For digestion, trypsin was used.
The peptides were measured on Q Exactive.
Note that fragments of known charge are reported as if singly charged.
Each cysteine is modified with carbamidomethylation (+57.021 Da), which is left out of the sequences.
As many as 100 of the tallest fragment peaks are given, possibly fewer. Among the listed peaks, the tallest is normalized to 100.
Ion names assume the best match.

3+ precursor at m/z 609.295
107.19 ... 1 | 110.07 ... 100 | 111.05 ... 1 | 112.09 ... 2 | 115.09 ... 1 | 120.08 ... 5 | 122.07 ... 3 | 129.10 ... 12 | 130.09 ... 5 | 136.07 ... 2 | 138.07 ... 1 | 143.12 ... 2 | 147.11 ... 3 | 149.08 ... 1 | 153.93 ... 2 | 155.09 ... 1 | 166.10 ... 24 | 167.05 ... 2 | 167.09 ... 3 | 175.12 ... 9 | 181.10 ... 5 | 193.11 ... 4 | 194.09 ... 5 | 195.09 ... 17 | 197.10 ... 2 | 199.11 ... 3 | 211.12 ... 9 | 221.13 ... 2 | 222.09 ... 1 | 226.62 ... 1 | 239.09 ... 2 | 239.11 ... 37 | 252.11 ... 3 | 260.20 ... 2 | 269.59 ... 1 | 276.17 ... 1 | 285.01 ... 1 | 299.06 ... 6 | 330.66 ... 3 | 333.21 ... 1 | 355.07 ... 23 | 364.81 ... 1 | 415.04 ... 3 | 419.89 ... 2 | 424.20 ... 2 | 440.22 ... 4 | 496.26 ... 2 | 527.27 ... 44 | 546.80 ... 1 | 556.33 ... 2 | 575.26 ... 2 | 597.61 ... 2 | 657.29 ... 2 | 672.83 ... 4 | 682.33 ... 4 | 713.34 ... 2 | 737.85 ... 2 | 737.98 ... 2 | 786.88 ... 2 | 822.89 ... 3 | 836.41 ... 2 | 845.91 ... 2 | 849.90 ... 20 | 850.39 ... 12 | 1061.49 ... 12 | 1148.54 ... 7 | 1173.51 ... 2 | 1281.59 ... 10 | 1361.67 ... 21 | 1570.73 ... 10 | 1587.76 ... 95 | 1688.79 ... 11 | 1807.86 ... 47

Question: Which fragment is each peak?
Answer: 110.07 is immonium H, 1587.76 is y13, 527.27 is y4, 239.11 is b2, 1361.67 is y11, 1688.79 is y14, 1570.73 is y13-17, 1281.59 is b11-18, 175.12 is y1, 211.12 is a2, 1148.54 is y9, 181.10 is internal TP-18, 120.08 is immonium F, 440.22 is internal PEGR, 672.83 is y11-17^2+, 252.11 is internal HN, 199.11 is internal TP, 330.66 is b6-18^2+, 112.09 is immonium R-17, 836.41 is y14-17^2+, 136.07 is immonium Y, 276.17 is y2, 111.05 is b2-18^2+

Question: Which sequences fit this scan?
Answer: HTPEGRPYFVDHNTR
Probability: 0.98